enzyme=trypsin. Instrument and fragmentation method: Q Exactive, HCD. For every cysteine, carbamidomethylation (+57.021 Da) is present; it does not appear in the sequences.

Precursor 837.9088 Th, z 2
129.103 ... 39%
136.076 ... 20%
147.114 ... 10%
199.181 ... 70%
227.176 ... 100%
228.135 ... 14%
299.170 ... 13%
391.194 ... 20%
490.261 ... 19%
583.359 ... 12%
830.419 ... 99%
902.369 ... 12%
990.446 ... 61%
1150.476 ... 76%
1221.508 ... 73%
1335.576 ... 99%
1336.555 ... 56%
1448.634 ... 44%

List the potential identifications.
ILLNACCPGWVRTD (99%)

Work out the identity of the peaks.
y3: 391.19
y4: 490.26
y7: 830.42
y8: 990.45
y9: 1150.48
y10: 1221.51
y11: 1335.58
y12: 1448.63
b2: 227.18
a2: 199.18
internal-LN: 228.14
internal-LNA: 299.17

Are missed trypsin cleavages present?
Yes; the enzyme missed 1, after R12.

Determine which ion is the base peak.
The peak at m/z 227.176 is the ion b2, which here means the first 2 residues (IL), charge 1+.